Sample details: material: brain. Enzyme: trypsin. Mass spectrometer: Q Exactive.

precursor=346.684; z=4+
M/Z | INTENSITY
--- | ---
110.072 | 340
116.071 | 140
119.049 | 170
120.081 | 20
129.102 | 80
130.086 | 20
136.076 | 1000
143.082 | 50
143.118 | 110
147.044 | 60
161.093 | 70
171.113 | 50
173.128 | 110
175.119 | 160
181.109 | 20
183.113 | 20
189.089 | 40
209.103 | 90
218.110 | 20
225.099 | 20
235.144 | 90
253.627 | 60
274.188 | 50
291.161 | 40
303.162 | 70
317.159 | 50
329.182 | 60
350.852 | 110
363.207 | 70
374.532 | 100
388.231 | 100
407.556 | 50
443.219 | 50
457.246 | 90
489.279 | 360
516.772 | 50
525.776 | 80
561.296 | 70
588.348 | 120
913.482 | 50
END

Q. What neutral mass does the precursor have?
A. 1382.707 Da = 4 × (m/z − 1.00728).

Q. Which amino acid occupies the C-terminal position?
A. Arginine, i.e. R.

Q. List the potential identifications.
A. YVAHSTHVTNVR (firm, 99%)

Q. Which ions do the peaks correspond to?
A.
110.07 → Imm-H
136.08 → Imm-Y
143.12 → int. VA-CO
161.09 → int. ST-CO
171.11 → int. VA
175.12 → y1
181.11 → int. AH-CO
189.09 → int. ST
209.10 → int. AH
225.10 → int. HS
235.14 → a2
274.19 → y2
350.85 → y9³⁺
363.21 → y6²⁺
374.53 → y10³⁺
388.23 → y3
407.56 → y11³⁺
457.25 → y8²⁺
489.28 → y4
516.77 → y9-H2O²⁺
525.78 → y9²⁺
561.30 → y10²⁺
588.35 → y5
913.48 → y8